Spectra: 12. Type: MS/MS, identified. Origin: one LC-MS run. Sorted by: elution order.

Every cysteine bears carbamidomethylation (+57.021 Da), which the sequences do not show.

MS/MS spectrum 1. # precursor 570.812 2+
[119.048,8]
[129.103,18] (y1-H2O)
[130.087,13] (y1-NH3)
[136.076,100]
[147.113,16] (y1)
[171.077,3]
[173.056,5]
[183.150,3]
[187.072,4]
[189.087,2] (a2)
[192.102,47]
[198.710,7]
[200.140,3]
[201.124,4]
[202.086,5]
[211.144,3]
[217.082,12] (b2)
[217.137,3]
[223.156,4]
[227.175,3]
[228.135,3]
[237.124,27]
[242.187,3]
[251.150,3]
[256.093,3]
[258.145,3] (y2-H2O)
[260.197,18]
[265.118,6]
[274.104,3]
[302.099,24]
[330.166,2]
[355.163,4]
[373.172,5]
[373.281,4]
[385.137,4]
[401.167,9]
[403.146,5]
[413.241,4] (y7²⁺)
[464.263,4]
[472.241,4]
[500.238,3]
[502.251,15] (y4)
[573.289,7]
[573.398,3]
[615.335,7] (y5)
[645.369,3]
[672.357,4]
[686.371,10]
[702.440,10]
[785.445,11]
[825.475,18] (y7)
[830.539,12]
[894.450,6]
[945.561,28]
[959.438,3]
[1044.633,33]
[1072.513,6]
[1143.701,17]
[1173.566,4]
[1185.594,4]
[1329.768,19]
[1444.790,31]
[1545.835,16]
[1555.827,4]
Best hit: TDVPLLPEEK
Match probability: 0.90
Modified residues: none | Share of listed intensity explained: 16% | Backbone bonds with an ion: 5 of 9 | Protein match: Uncharacterized protein (FUT82_09000, A0A0B7GVG6) | Residues whose order the peaks leave open: T1-D2, P4-L5, P7-E9
Likely interfering peptide: YTDGEVVDKESLILK (3+), giving 260.197 = y2, 265.118 = b2, 373.281 = y3, 573.398 = y5, 702.440 = y6, 830.539 = y7, 945.561 = y8, 1044.633 = y9, 1143.701 = y10, 1329.768 = y12, 1444.790 = y13, 1545.835 = y14

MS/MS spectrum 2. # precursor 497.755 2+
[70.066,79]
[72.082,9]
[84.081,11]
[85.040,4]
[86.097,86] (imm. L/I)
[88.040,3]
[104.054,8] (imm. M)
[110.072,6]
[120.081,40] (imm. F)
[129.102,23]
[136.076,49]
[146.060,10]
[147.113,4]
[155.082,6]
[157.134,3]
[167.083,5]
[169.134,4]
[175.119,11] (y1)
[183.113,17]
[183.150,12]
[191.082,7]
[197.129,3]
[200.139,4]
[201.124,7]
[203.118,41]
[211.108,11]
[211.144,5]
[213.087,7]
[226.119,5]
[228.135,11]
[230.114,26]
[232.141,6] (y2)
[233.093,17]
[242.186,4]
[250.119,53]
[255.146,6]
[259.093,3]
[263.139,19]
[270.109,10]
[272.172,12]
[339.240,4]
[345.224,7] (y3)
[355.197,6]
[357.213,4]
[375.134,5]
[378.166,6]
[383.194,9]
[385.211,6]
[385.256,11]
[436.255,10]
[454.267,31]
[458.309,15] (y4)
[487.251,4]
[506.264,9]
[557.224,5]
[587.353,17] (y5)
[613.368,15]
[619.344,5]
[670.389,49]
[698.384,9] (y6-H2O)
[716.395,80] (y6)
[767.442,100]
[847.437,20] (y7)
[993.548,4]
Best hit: FMEEIIGR
Match probability: 0.99
Modified residues: none | Share of listed intensity explained: 28% | Backbone bonds with an ion: 7 of 7 | Protein match: RNA methyltransferase, TrmH family, group 1 (FUT82_16490, A0A0B7GZE3) | Residues whose order the peaks leave open: none

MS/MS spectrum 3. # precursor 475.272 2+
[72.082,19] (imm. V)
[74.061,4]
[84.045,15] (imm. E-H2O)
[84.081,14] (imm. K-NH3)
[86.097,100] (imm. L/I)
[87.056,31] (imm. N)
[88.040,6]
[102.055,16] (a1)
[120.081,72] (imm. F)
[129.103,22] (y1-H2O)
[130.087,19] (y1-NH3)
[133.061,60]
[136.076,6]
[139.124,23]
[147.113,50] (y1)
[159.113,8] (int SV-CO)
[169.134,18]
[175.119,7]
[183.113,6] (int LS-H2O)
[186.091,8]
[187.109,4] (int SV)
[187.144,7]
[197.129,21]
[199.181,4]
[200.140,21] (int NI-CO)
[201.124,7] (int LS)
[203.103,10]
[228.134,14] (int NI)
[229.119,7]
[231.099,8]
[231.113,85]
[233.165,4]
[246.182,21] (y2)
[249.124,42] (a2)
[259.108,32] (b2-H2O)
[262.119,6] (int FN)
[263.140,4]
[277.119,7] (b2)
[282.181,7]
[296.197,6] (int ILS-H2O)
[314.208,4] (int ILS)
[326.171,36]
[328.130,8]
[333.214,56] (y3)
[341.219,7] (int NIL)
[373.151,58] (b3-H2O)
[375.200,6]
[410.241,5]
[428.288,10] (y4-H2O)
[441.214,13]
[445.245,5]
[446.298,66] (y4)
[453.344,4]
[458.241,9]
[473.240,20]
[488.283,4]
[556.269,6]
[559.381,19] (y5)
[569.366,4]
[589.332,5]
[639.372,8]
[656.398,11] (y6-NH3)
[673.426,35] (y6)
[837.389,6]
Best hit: EFNILSVK
Match probability: 0.99
Modified residues: none | Share of listed intensity explained: 65% | Backbone bonds with an ion: 6 of 7 | Residues whose order the peaks leave open: E1-F2

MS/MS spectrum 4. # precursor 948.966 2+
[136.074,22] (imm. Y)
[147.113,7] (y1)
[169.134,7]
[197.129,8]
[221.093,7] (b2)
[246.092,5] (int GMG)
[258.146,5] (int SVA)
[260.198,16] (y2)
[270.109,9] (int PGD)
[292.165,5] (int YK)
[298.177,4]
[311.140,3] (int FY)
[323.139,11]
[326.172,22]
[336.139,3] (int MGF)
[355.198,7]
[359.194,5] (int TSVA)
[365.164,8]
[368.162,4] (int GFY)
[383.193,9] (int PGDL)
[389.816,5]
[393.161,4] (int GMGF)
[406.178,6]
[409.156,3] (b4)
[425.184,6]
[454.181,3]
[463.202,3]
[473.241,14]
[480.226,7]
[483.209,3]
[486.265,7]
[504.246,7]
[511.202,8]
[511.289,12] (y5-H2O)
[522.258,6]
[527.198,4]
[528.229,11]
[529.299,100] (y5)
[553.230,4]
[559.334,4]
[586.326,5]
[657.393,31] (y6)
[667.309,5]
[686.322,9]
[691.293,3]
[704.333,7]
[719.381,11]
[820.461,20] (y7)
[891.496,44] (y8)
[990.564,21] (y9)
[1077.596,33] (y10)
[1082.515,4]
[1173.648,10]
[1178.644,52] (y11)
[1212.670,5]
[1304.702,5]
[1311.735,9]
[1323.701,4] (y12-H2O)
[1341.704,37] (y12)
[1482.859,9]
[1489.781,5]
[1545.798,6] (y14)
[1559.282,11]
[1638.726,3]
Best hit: YGMGFYTSVAYKPGDLK
Match probability: 0.99
Modified residues: none | Share of listed intensity explained: 64% | Backbone bonds with an ion: 13 of 16 | Residues whose order the peaks leave open: Y1-G2, P13-D15

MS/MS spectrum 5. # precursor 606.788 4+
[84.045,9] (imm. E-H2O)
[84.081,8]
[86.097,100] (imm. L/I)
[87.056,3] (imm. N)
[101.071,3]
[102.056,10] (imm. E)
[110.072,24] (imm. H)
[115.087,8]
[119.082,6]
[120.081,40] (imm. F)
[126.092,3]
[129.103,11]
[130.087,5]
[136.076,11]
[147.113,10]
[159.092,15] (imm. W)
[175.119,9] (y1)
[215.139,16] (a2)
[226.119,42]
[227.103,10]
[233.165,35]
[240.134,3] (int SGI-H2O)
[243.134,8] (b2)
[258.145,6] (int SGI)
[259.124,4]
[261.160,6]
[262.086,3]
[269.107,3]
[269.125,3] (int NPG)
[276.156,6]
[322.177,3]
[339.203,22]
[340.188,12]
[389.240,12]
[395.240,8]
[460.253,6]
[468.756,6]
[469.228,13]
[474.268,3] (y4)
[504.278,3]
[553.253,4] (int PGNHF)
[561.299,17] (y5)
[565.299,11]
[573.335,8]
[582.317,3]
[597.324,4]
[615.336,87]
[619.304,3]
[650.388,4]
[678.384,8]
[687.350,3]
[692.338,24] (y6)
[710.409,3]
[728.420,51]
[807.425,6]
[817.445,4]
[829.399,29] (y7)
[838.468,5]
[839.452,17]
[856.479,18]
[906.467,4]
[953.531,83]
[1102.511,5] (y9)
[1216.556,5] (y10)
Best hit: IENPGNHFIWNSWHMSGIER
Match probability: 0.90
Modified residues: none | Share of listed intensity explained: 36% | Backbone bonds with an ion: 8 of 19 | Residues whose order the peaks leave open: I1-E2, N3-W10, S12-W13, G17-E19
Likely interfering peptide: IFPQLPEIEK (2+), giving 147.113 = y1, 261.160 = b2, 276.156 = y2, 389.240 = y3, 615.336 = y5, 728.420 = y6, 856.479 = y7, 953.531 = y8

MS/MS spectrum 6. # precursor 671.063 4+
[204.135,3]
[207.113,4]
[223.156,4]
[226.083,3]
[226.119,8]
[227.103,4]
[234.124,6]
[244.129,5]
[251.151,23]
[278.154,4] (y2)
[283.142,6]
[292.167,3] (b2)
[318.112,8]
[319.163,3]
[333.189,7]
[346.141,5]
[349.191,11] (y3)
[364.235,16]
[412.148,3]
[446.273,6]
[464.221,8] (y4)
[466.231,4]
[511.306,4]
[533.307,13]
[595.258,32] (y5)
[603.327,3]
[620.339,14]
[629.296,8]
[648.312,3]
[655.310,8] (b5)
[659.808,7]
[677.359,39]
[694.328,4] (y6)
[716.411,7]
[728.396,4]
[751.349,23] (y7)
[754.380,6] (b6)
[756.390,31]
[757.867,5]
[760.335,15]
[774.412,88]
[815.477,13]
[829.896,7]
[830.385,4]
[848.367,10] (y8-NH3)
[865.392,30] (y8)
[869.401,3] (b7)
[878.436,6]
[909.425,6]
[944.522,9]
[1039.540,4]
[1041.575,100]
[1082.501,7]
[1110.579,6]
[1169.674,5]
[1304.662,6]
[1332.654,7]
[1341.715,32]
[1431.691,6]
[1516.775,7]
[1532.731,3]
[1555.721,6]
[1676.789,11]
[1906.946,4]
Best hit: YKDTFVDGIDKDANSFNGVMDAMK
Match probability: 0.90
Modified residues: none | Share of listed intensity explained: 19% | Backbone bonds with an ion: 11 of 23 | Residues whose order the peaks leave open: Y1-K2, D3-F5, G8-F16, M23-K24
Likely interfering peptide: IHLFMGGIGPDGHIAFNEPGSSLASR (4+), giving 251.151 = b2, 333.189 = y3, 364.235 = b3, 446.273 = y4, 511.306 = b4, 533.307 = y5, 620.339 = y6, 677.359 = y7, 756.390 = b7, 774.412 = y8, 1332.654 = b13, 1516.775 = b15

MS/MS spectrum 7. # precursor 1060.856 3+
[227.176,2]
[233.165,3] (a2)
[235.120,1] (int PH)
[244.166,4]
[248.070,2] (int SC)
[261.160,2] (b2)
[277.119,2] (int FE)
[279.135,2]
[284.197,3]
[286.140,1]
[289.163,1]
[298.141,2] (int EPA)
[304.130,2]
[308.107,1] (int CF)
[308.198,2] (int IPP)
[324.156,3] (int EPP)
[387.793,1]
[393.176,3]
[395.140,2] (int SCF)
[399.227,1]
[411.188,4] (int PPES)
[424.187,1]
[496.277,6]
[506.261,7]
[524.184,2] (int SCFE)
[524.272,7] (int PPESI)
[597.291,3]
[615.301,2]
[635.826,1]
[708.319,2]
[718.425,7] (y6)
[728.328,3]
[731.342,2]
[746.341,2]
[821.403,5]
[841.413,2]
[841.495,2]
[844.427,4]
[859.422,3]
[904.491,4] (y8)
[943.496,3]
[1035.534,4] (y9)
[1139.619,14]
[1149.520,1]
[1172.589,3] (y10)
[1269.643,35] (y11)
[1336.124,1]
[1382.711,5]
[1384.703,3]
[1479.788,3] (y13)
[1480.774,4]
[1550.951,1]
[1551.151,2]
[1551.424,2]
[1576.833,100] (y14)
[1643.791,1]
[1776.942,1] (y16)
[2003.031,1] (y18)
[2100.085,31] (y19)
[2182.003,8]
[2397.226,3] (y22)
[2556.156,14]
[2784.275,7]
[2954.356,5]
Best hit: FLSCFEPAEPPESIPPIPHMGEPVFLSR
Match probability: 0.90
Modified residues: only the fixed ones | Share of listed intensity explained: 62% | Backbone bonds with an ion: 12 of 27 | Protein match: Peptidase M16 (FUT82_13050, A0A0B7GR12) | Residues whose order the peaks leave open: F1-L2, S3-E6, P7-E9, P11-E12, S13-I14, P16-I17, G21-E22, P23-R28

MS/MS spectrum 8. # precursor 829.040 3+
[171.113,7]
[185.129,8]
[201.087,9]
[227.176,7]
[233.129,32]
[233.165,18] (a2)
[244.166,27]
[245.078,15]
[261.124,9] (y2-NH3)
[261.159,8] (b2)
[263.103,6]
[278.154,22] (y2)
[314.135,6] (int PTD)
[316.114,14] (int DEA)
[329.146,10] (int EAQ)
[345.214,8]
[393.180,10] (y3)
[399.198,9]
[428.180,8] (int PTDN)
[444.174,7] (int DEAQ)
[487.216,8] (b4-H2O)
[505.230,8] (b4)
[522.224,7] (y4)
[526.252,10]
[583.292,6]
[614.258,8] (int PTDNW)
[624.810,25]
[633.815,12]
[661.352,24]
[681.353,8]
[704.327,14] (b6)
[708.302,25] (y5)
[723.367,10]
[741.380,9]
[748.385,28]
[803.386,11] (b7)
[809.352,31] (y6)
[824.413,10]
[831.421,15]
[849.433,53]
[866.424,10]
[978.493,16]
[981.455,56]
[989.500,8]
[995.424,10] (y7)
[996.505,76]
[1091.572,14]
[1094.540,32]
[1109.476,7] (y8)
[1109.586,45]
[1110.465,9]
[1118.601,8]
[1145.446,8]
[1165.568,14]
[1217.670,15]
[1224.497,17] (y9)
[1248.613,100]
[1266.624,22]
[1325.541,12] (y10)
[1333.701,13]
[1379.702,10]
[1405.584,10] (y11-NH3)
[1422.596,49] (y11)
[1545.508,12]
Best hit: LFDEAQVPYPTDNWTWEDMK
Match probability: 0.99
Modified residues: none | Share of listed intensity explained: 29% | Backbone bonds with an ion: 14 of 19 | Protein match: ABC transporter, solute-binding protein (FUT82_11165, A0A0B7GQD9) | Residues whose order the peaks leave open: L1-F2, D3-E4, A5-Q6, P8-Y9, M19-K20

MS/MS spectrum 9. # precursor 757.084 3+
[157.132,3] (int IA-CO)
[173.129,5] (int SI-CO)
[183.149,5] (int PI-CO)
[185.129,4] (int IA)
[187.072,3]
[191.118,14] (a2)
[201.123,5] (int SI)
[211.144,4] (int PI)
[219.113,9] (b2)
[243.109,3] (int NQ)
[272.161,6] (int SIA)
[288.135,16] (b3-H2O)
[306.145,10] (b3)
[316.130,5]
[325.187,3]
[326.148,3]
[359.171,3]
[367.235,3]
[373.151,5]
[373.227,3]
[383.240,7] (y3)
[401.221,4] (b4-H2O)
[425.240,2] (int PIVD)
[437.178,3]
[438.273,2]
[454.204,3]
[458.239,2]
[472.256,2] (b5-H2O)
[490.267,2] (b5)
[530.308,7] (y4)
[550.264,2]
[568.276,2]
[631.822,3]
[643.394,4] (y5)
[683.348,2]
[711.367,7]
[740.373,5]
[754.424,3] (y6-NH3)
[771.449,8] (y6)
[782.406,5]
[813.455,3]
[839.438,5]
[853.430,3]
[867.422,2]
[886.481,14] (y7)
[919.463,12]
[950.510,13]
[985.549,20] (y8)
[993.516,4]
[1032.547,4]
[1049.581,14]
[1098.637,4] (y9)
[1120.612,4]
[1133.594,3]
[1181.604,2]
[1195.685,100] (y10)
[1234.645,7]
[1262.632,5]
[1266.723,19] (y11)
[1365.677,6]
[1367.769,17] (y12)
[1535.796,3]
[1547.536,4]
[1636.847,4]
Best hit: AFSIALGNQTAPIVDQLFHVK
Match probability: 0.99
Modified residues: none | Share of listed intensity explained: 65% | Backbone bonds with an ion: 13 of 20 | Protein match: Membrane protein insertase YidC (yidC, A0A0B7GU02) | Residues whose order the peaks leave open: A1-F2, I4-A5, L6-Q9, H19-K21

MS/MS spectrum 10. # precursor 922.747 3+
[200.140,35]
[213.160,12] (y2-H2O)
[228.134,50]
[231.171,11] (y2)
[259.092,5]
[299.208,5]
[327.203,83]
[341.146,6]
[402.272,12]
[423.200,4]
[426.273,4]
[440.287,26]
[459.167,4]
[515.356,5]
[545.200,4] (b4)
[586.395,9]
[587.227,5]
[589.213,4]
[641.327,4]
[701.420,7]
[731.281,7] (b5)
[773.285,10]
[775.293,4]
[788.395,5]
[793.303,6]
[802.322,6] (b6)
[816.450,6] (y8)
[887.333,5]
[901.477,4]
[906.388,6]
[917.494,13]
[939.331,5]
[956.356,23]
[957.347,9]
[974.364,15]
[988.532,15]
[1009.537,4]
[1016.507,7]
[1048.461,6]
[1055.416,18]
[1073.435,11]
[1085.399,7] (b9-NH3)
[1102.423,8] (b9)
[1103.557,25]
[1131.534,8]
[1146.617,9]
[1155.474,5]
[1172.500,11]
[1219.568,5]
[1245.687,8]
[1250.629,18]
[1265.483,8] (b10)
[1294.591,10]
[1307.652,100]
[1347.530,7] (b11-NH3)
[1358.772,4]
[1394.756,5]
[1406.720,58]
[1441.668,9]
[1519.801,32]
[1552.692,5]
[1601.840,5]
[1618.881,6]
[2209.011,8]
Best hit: WENDWAADNYVPSNCGAADNSVVIV
Match probability: 0.90
Modified residues: only the fixed ones | Share of listed intensity explained: 9% | Backbone bonds with an ion: 7 of 24 | Protein match: Glycoside hydrolase (FUT82_05255, A0A0B7GQ98) | Residues whose order the peaks leave open: W1-D4, A7-N9, V11-A17, A18-V23, I24-V25

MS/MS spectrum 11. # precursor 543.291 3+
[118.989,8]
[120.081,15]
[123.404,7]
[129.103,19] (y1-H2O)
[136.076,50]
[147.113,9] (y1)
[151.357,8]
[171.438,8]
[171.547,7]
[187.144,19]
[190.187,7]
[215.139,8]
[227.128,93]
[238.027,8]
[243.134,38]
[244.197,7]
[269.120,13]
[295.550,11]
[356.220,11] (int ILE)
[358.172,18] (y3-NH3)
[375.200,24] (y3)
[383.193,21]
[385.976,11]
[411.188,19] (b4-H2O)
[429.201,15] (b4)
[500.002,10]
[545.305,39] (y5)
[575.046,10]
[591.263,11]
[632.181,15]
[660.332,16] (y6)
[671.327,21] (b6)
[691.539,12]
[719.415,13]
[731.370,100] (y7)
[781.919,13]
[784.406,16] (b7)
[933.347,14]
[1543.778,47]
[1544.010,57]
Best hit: EADILELIADGLNNK
Match probability: 0.99
Modified residues: none | Share of listed intensity explained: 36% | Backbone bonds with an ion: 8 of 14 | Protein match: Response regulator receiver domain protein (FUT82_15290, A0A0B7GZ95) | Residues whose order the peaks leave open: E1-I4, L5-E6, G11-L12

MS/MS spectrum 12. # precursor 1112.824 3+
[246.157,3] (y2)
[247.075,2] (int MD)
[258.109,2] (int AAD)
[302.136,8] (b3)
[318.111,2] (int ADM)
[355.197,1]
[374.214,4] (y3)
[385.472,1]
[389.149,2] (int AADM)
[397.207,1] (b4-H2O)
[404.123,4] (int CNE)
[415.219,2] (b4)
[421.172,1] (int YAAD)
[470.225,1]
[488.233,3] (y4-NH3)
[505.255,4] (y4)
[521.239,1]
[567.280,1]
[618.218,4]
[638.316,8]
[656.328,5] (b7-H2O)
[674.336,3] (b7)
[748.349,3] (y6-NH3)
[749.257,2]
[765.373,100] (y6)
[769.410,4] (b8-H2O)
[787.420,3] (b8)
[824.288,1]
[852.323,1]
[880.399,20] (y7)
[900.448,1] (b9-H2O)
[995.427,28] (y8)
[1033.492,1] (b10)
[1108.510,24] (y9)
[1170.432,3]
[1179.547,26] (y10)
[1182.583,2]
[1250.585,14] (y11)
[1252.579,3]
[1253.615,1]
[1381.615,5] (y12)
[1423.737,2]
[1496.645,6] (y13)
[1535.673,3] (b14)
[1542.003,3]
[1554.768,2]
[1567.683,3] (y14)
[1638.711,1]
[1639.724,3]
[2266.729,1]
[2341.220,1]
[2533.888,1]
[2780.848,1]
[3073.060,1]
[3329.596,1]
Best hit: SVDLSTALMDVCNEYAADMAALDDPYMQAR
Match probability: 0.99
Modified residues: only the fixed ones | Share of listed intensity explained: 86% | Backbone bonds with an ion: 18 of 29 | Protein match: Phosphoenolpyruvate-protein phosphotransferase (ptsI, A0A0B7GSZ7) | Residues whose order the peaks leave open: S1-D3, S5-A7, M9-D10, V11-E14, Y15-A16, P25-Y26, A29-R30

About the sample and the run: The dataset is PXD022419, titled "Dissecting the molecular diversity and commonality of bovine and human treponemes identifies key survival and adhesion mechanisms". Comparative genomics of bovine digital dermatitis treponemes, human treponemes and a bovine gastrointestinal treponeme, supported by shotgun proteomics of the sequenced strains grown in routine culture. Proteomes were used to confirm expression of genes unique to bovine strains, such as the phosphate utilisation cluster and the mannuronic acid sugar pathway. Cell pellets lysed in SDS/DTT with heating and sonication, FASP digestion with trypsin, desalted; nanoLC on a 50 cm C18 column with a 90 min gradient; Q Exactive data-dependent top-10 HCD. Conditions of this sample: organism: Treponema phagedenis; material: cell pellet. Protease for the digest: trypsin. The mass spectrometer was Q Exactive.